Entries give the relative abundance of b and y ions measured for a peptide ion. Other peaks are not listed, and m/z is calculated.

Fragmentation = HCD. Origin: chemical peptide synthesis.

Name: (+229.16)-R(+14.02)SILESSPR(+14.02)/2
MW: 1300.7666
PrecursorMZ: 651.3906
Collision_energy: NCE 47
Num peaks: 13
189.135 100 y1
286.187 30 y2
400.287 11 b1
421.768 28 b5^2
460.251 32 y4
465.285 17 b6^2
589.294 12 y5
702.378 8 y6
713.487 4 b4
842.530 14 b5
902.494 17 y8
929.562 10 b6
1016.594 7 b7

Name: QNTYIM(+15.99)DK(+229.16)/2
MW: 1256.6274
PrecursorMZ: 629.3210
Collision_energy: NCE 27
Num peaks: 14
243.109 14 b2
344.156 9 b3
376.215 10 y4^2
376.276 17 y1
457.746 7 y5^2
491.303 20 y2
507.220 5 b4
508.270 5 y6^2
620.304 100 b5
638.338 59 y3
751.422 31 y4
767.339 2 b6
914.485 13 y5
1015.533 8 y6

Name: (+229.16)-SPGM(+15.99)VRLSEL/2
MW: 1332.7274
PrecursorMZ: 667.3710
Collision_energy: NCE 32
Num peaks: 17
132.102 2 y1
261.145 2 y2
317.202 100 b1
348.177 4 y3
414.255 2 b2
437.244 14 b6^2
461.261 2 y4
471.276 4 b3
493.786 3 b7^2
509.273 5 y9^2
537.302 5 b8^2
601.824 43 b9^2
617.362 4 y5
618.312 12 b4
716.430 4 y6
717.380 4 b5
1017.540 20 y9

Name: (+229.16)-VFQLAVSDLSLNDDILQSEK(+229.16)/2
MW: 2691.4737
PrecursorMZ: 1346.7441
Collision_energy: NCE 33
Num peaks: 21
329.239 62 b1
376.276 62 y1
476.307 36 b2
505.318 17 y2
592.350 39 y3
604.366 69 b3
717.450 75 b4
720.409 42 y4
788.487 100 b5
833.493 33 y5
887.555 64 b6
946.577 30 y6
974.587 22 b7
1061.604 20 y7
1089.614 60 b8
1176.631 10 y8
1202.698 22 b9
1290.674 37 y9
1403.758 20 y10
1490.790 16 y11
1603.874 15 y12

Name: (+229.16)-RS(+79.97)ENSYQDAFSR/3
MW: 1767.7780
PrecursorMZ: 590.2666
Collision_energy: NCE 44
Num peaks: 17
175.119 55 y1
193.639 28 b1^2
262.151 20 y2
277.138 13 b2^2
386.271 8 b1
398.681 14 b4^2
409.219 19 y3
442.197 4 b5^2
480.257 100 y4
523.729 2 b6^2
595.283 39 y5
645.272 8 b8^2
723.342 30 y6
886.405 11 y7
973.437 4 y8
1087.480 4 y9
1216.523 3 y10

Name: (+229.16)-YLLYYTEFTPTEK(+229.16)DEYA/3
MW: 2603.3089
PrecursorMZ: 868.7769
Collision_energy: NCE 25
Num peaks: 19
253.118 13 y2
591.298 74 y8^2
619.402 19 b3
641.822 16 y9^2
715.356 6 y10^2
782.465 30 b4
854.446 14 y5
945.528 27 b5
983.488 7 y6
1046.576 14 b6
1054.571 15 b13^2
1084.536 8 y7
1175.619 45 b7
1176.606 34 b15^2
1181.589 100 y8
1282.636 14 y9
1322.687 8 b8
1423.735 18 b9
1429.705 9 y10

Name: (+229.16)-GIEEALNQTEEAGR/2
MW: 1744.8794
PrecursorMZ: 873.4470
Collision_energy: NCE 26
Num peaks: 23
175.119 36 y1
232.140 16 y2
287.192 31 b1
303.178 100 y3
400.276 73 b2
432.220 69 y4
529.318 87 b3
561.263 10 y5
658.361 86 b4
662.310 19 y6
729.398 39 b5
790.369 27 y7
842.482 80 b6
904.412 36 y8
956.525 28 b7
1017.496 21 y9
1084.584 21 b8
1088.533 44 y10
1217.576 27 y11
1314.674 29 b10
1346.618 31 y12
1443.716 20 b11
1514.754 12 b12

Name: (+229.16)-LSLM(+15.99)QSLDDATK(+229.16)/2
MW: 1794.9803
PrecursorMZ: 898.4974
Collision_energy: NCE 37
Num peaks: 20
343.254 65 b1
376.276 56 y1
430.286 72 b2
477.323 33 y2
543.370 47 b3
548.361 100 y3
663.387 53 y4
690.406 8 b4
778.414 22 y5
818.464 4 b5
891.498 18 y6
905.496 3 b6
978.531 22 y7
1018.580 1 b7
1106.589 9 y8
1133.607 4 b8
1248.634 5 b9
1253.625 2 y9
1319.671 2 b10
1453.741 2 y11

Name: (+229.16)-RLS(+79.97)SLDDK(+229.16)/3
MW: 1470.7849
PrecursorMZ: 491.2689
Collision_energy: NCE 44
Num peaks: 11
193.639 70 b1^2
246.155 1 y2^2
250.181 8 b2^2
333.681 2 b3^2
376.276 100 y1
386.271 19 b1
491.303 71 y2
499.355 5 b2
606.330 55 y3
719.414 7 y4
806.446 4 y5

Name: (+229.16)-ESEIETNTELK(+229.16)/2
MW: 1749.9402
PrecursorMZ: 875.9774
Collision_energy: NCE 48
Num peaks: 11
359.213 64 b1
376.276 33 y1
446.245 54 b2
489.360 14 y2
575.287 100 b3
618.402 4 y3
688.371 20 b4
719.450 4 y4
817.414 21 b5
918.462 3 b6
1032.505 4 b7

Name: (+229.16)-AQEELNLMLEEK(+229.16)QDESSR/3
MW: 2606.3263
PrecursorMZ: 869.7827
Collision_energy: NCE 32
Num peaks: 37
175.119 28 y1
262.151 6 y2
301.207 30 b1
349.183 37 y3
429.266 18 b2
478.226 100 y4
539.788 33 y7^2
558.308 18 b3
593.253 9 y5
604.309 33 y8^2
668.831 9 y9^2
687.351 35 b4
721.311 8 y6
725.373 12 y10^2
790.893 8 y11^2
800.435 15 b5
847.435 10 y12^2
904.456 7 y13^2
914.478 32 b6
944.018 15 b12^2
960.999 11 y14^2
1008.048 4 b13^2
1025.520 8 y15^2
1027.562 18 b7
1065.561 48 b14^2
1078.569 3 y7
1090.041 6 y16^2
1130.083 11 b15^2
1154.070 7 y17^2
1158.603 9 b8
1173.599 3 b16^2
1207.612 4 y8
1217.115 13 b17^2
1271.687 3 b9
1336.654 5 y9
1400.729 3 b10
1449.738 4 y10